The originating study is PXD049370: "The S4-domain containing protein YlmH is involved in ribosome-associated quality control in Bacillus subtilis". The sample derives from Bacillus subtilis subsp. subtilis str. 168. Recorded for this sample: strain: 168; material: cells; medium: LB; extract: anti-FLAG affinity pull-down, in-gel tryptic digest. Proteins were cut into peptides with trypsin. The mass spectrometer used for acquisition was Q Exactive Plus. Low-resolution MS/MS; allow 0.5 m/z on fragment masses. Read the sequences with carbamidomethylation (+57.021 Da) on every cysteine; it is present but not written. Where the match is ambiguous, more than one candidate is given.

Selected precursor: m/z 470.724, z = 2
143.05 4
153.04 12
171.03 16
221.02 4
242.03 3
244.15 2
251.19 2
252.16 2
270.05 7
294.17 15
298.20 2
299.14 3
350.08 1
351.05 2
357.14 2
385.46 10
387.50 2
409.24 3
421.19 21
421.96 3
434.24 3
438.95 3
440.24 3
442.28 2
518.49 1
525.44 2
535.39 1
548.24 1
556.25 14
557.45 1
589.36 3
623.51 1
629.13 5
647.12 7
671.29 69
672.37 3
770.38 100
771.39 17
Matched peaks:
294.17  y2 +FK
409.24  y3 +D
556.25  y4 +F
671.29  y5 +D
770.38  y6 +V
421.19  y7++ +A
171.03  b2 +[Acetyl]-GA
270.05  b3 +V
647.12  b6 +DFD
153.04  b2-H2O
252.16  b3-H2O
143.05  a2
672.37  y5 M+1
771.39  y6 M+1
Rank 1: [Acetyl]-GAVDFDFK (0.65)
Measured neutral mass: 939.433 Da